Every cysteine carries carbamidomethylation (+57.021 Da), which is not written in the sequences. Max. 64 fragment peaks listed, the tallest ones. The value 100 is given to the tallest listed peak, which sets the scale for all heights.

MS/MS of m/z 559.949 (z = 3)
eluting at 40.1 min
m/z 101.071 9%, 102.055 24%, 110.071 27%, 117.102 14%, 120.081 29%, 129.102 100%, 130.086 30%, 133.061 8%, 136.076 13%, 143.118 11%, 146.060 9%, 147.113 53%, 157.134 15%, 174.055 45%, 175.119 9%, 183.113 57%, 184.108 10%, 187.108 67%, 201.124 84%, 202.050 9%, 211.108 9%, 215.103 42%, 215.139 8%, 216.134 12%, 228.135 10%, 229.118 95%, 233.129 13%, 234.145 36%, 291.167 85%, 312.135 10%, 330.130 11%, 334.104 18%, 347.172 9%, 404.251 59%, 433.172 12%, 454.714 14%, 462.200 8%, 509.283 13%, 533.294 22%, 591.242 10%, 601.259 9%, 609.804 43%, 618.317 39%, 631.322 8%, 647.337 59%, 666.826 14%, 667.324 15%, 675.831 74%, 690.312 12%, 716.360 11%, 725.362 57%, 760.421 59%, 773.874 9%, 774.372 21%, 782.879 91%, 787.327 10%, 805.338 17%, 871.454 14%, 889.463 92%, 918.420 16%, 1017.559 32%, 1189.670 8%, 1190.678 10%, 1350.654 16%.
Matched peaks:
147.113  y1
234.145  y2
291.167  y3
404.251  y4
533.294  y5
647.337  y6
760.421  y7
889.463  y8
1017.559  y9
509.283  y9(2+)
618.317  y10(2+)
1350.654  y11
675.831  y11(2+)
725.362  y12(2+)
782.879  y13(2+)
229.118  b2
918.420  b7
129.102  y1-H2O
130.086  y1-NH3
216.134  y2-H2O
871.454  y8-H2O
609.804  y10-NH3(2+)
666.826  y11-H2O(2+)
667.324  y11-NH3(2+)
716.360  y12-H2O(2+)
773.874  y13-H2O(2+)
774.372  y13-NH3(2+)
211.108  b2-H2O
201.124  a2
187.108  internal DV-CO
215.103  internal DV
228.135  internal LN
330.130  internal DVD
334.104  internal DW[+31.9898]
347.172  internal W[+31.9898]K
433.172  internal VDW[+31.9898]
462.200  internal DW[+31.9898]K
591.242  internal DW[+31.9898]KE
102.055  immonium E
Leading candidate: LDVDW[+31.9898]KELNELGSK (0.90)
Modifications: dioxidation on W5
Share of listed intensity explained: 79%
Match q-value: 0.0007
Order not fixed by the main ion series: none

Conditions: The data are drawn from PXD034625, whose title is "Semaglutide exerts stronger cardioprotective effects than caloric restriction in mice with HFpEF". The origin of the sample is Mus musculus. Sample details: material: blood plasma. Protein cleavage by trypsin. Fragmentation was carried out by HCD.